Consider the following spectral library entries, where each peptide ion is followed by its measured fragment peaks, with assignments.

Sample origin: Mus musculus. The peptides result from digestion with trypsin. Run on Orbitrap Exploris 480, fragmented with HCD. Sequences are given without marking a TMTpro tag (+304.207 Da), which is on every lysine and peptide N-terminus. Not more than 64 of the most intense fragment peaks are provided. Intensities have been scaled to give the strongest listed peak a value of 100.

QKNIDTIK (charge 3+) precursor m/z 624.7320
- 138.056 12
- 171.078 11
- 173.130 12
- 175.120 17
- 201.089 10
- 225.100 11
- 230.172 35
- 232.179 11
- 233.182 16
- 246.158 26
- 253.095 19
- 277.088 10
- 305.217 22 = intact tag
- 329.147 12
- 340.127 13
- 379.084 13
- 388.290 10
- 391.084 20
- 397.095 9
- 409.095 28
- 427.105 22
- 433.276 12 = b1
- 451.323 100 = y1
- 482.803 12
- 487.072 17
- 490.318 10 = b3 2+
- 490.817 10 = b3 2+ M+1
- 505.084 14
- 541.084 11
- 553.084 9
- 559.093 29
- 564.408 39 = y2
- 571.094 15
- 585.249 20
- 594.254 10
- 604.372 31 = b5 2+
- 619.397 13
- 665.456 37 = y3
- 693.452 26
- 711.437 10 = b7 2+
- 760.295 13
- 780.484 23 = y4
- 788.342 26
- 789.343 29
- 848.021 9
- 850.525 9
- 856.035 29
- 856.530 38
- 858.536 37
- 859.539 38
- 889.337 11
- 890.341 21
- 960.376 12
- 961.379 19
- 1046.604 10
- 1207.742 11 = b5
- 1544.928 9
- 1547.927 15
- 1549.918 20
- 1552.916 17
- 1557.941 11
- 1559.943 21
- 1561.952 37
- 1563.950 23
Conf.: almost certain, 99%

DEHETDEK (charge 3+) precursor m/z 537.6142
- 136.077 4
- 156.078 2
- 175.120 4
- 185.093 2
- 195.078 3
- 195.089 2
- 197.105 3
- 208.073 5
- 215.140 15
- 217.083 2 = TD internal
- 221.105 5
- 225.100 100
- 230.172 5
- 232.179 3
- 233.182 6
- 239.115 3 = EH-CO internal
- 249.100 5 = EH-H2O internal
- 267.111 12 = EH internal
- 296.174 2
- 305.216 11 = intact tag
- 306.158 8
- 314.210 6
- 324.169 90
- 329.680 22
- 343.678 33 = b3 2+
- 376.290 3
- 388.291 4
- 394.202 5
- 396.154 3 = EHE internal
- 404.286 7
- 408.199 12 = b4 2+
- 420.244 30 = b1
- 449.718 5 = b5-H2O 2+
- 451.323 21 = y1
- 459.175 2
- 477.852 2
- 483.187 2 = HETD internal
- 505.832 9
- 507.232 3 = b6-H2O 2+
- 516.238 5 = b6 2+
- 521.292 13 = a2
- 525.211 2
- 531.612 4 = parent-H2O 3+
- 531.776 4 = y6 2+
- 548.286 3
- 549.288 79 = b2
- 562.356 5 = y2-H2O
- 580.367 19 = y2
- 654.312 2
- 658.352 8 = a3
- 686.348 15 = b3
- 695.395 16 = y3
- 725.350 3
- 778.433 3 = y4-H2O
- 796.443 24 = y4
- 815.394 3 = b4
- 849.519 2
- 851.520 2
- 854.534 2
- 855.538 3
- 907.475 3 = y5-H2O
- 925.487 7 = y5
- 1031.468 3 = b6
- 1288.550 2
Conf.: almost certain, 99%

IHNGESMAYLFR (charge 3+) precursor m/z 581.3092
- 120.082 10 = imm(F)
- 136.077 100 = imm(Y)
- 175.120 22 = y1
- 230.172 19
- 233.182 8
- 239.116 15
- 273.137 7
- 278.185 11 = b2 2+
- 301.132 15
- 305.163 7 = y2-NH3
- 305.216 25 = intact tag
- 335.206 11 = b3 2+
- 363.717 14 = b4 2+
- 388.290 6
- 390.306 20 = a1
- 392.757 10
- 401.762 8
- 418.301 69 = b1
- 419.725 7 = b5-NH3 2+
- 428.239 7 = b5 2+
- 435.274 7 = y3
- 451.323 59
- 462.751 6 = b6-H2O 2+
- 463.242 9 = b6-NH3 2+
- 475.323 14
- 538.806 9
- 546.361 22
- 547.364 22
- 555.361 12 = b2
- 564.408 44
- 566.324 7
- 575.019 7
- 588.828 7
- 589.328 9
- 598.338 10 = y4
- 647.409 13
- 665.456 47
- 666.459 52
- 669.376 19 = y5
- 675.404 89
- 676.408 96
- 676.442 6
- 747.480 11
- 774.474 54
- 775.477 73
- 784.964 6
- 792.464 6
- 792.968 7
- 793.471 9
- 800.416 14 = y6
- 802.517 11
- 803.519 18
- 887.450 23 = y7
- 910.548 13
- 911.548 13
- 937.539 17
- 938.541 46
- 967.586 7
- 1000.601 7
- 1007.617 6
- 1016.498 7 = y8
- 1073.516 14 = y9
- 1187.561 10 = y10
- 1429.817 6
Conf.: almost certain, 99%

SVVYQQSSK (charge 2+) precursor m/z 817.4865
- 144.080 10
- 175.120 56
- 229.169 19
- 232.179 4
- 233.182 6
- 257.164 23
- 270.147 6
- 274.190 8
- 288.158 4
- 305.216 10 = intact tag
- 326.186 6
- 342.254 22
- 344.196 11
- 361.222 8
- 364.254 5 = a1
- 369.215 6
- 370.250 8
- 388.290 6
- 392.249 22 = b1
- 431.229 10
- 448.255 9
- 451.324 11 = y1
- 463.324 9 = a2
- 473.308 7 = b2-H2O
- 491.318 31 = b2
- 512.288 5
- 526.303 4
- 538.356 10 = y2
- 544.313 10
- 561.339 9
- 562.392 7 = a3
- 565.372 5
- 590.388 33 = b3
- 615.389 6
- 625.389 14 = y3
- 643.383 6
- 660.409 6
- 661.398 5
- 725.457 5 = a4
- 728.435 7
- 736.423 4 = y4-NH3
- 753.451 32 = b4
- 757.465 10
- 769.476 4
- 782.461 7
- 783.444 9
- 787.488 13
- 799.487 41
- 800.471 100
- 864.483 6 = b5-NH3
- 881.510 28 = b5
- 1009.572 9 = b6
- 1044.572 14 = y6
- 1096.604 5 = b7
- 1143.641 9 = y7
- 1242.722 4
- 1329.744 5
- 1459.809 6
- 1461.817 4
- 1472.822 9
- 1473.819 12
- 1476.829 8
- 1477.830 16
- 1478.835 20
Conf.: highly likely, 90%